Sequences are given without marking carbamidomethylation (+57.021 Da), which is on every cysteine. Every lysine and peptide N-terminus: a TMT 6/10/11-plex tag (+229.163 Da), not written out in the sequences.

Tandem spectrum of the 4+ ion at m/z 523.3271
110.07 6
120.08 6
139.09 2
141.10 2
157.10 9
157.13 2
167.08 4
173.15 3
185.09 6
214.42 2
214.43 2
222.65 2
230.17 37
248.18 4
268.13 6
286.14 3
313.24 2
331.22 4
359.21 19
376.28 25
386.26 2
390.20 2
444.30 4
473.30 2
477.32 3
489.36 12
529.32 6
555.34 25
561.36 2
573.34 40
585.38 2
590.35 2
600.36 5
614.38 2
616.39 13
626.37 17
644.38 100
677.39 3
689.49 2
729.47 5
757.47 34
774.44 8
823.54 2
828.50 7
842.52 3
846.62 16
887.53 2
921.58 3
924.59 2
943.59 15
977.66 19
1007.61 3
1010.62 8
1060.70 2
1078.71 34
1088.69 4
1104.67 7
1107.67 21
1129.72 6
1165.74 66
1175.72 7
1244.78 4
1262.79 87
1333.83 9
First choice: EITALAPSTMKIK
ID confidence: secure
Lower-ranked matches: none in contention
Modified residues: only the fixed ones | Intensity explained: 81% | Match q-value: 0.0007 | Neutral mass: 2089.279 Da
Fragment annotation:
110.07 6 unknown
120.08 6 unknown
139.09 2 unknown
141.10 2 unknown
157.10 9 internal PS-CO
157.13 2 unknown
167.08 4 internal PS-H2O
173.15 3 unknown
185.09 6 internal PS
214.42 2 unknown
214.43 2 unknown
222.65 2 unknown
230.17 37 cleaved tag
248.18 4 unknown
268.13 6 internal PST-H2O
286.14 3 internal PST
313.24 2 unknown
331.22 4 a1+
359.21 19 b1+
376.28 25 y1+
386.26 2 unknown
390.20 2 unknown
444.30 4 a2+
473.30 2 unknown
477.32 3 unknown
489.36 12 y2+
529.32 6 unknown
555.34 25 b3-H2O+
561.36 2 unknown
573.34 40 b3+
585.38 2 unknown
590.35 2 internal TMK
600.36 5 unknown
614.38 2 unknown
616.39 13 a4+
626.37 17 b4-H2O+
644.38 100 b4+
677.39 3 internal STMK
689.49 2 unknown
729.47 5 a5+
757.47 34 b5+
774.44 8 internal PSTMK
823.54 2 unknown
828.50 7 b6+
842.52 3 unknown
846.62 16 y3+
887.53 2 internal PSTMKI
921.58 3 unknown
924.59 2 unknown
943.59 15 unknown
977.66 19 y4+
1007.61 3 unknown
1010.62 8 unknown
1060.70 2 y5-H2O+
1078.71 34 y5+
1088.69 4 unknown
1104.67 7 unknown
1107.67 21 unknown
1129.72 6 unknown
1165.74 66 y6+
1175.72 7 unknown
1244.78 4 y7-H2O+
1262.79 87 y7+
1333.83 9 y8+

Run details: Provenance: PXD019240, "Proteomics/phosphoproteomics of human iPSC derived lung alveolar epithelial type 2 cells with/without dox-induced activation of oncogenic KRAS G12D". Sampled organism(s): Homo sapiens. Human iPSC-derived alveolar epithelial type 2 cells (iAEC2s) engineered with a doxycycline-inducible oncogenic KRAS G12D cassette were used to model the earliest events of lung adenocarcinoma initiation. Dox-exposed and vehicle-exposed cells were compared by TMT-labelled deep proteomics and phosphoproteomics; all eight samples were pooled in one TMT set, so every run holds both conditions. The sample: strain: iPSC line with NKX2-1 GFP and SFTPC tdTomato reporters; material: iPSC-derived alveolar epithelial type 2 cells; genotype: doxycycline-inducible KRAS G12D in AAVS1; extract: whole proteome; tmt mix: doxycycline vs vehicle. The peptides come from proteins digested with trypsin. Instrument used: Q Exactive HF-X. Fragment m/z values are singly charged equivalents where a charge could be assigned, and as recorded otherwise.